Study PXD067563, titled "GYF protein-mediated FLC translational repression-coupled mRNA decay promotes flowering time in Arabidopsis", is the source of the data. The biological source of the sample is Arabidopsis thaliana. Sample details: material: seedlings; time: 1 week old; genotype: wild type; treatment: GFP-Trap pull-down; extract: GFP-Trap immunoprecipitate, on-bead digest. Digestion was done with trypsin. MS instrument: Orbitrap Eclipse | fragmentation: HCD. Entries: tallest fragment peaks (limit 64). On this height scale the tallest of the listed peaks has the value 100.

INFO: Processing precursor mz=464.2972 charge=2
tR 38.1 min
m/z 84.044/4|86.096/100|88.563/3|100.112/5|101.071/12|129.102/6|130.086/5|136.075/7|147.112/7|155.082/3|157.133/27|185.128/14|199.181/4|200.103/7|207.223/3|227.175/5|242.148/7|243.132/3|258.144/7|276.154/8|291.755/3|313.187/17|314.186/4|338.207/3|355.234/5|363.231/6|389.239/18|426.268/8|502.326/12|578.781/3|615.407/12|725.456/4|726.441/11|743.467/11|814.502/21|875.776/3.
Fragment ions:
y1	147.112
y2	276.154
y3	389.239
y4	502.326
y5	615.407
y6	743.467
y7	814.502
b2	185.128
b3	313.187
b4	426.268
y1-H2O	129.102
y1-NH3	130.086
y2-H2O	258.144
y6-H2O	725.456
y6-NH3	726.441
y6-H2O^2+	363.231
a2	157.133
internal-LI-CO	199.181
internal-AQ	200.103
internal-LI	227.175
internal-QL	242.148
internal-IE	243.132
internal-QLI	355.234
imm(E-H2O)	84.044
imm(L/I)	86.096
imm(Q)	101.071
Ranked matches:
1) IAQLIIEK, 50%
2) LAQLLIEK, 50%
The sequence fits with Ile and with Leu.
Neutral mass: 926.580 Da